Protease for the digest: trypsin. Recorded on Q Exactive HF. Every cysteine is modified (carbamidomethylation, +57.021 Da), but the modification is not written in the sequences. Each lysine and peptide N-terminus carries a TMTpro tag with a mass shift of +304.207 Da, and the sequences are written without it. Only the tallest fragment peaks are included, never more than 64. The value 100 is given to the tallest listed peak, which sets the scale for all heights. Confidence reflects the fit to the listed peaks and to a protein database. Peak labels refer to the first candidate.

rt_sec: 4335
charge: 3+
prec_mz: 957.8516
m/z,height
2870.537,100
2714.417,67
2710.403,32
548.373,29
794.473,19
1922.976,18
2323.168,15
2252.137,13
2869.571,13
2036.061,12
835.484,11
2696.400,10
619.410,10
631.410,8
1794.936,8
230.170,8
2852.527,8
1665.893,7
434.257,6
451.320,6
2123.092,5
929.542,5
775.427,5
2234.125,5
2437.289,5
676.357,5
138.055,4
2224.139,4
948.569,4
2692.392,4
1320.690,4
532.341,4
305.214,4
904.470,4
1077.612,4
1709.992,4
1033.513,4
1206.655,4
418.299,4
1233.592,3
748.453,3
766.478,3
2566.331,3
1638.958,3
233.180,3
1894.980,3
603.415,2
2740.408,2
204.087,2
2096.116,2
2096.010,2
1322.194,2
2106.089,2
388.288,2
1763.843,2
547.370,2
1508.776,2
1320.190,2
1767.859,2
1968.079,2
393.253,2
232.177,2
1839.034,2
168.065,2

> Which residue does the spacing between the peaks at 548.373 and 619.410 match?
The match is alanine (A): gap 71.037, residue mass 71.037.

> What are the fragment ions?
451.32 is y(1)+ +K, 548.37 is y(2)+ +P, 619.41 is y(3)+ +A, 748.45 is y(4)+ +E, 835.48 is y(5)+ +S, 948.57 is y(6)+ +I, 1077.61 is y(7)+ +E, 1206.66 is y(8)+ +E, 1638.96 is y(9)+ +K, 1709.99 is y(10)+ +A, 1839.03 is y(11)+ +E, 1968.08 is y(12)+ +E, 434.26 is b(1)+ +E, 676.36 is b(5)+, 775.43 is b(6)+ +V, 904.47 is b(7)+ +E, 1033.51 is b(8)+ +E, 1233.59 is b(10)+ +EA, 1665.89 is b(11)+ +K, 1794.94 is b(12)+ +E, 2106.09 is b(15)-H2O+, 305.21 is tag ion

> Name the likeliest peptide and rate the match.
EGGGAVEEEAKEEISEAPK (confident, 99%)

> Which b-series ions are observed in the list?
b1, b5, b6, b7, b8, b10, b11 and b12.

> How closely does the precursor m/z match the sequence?
That is an error of 0.0 ppm, since the calculated m/z is 957.8516.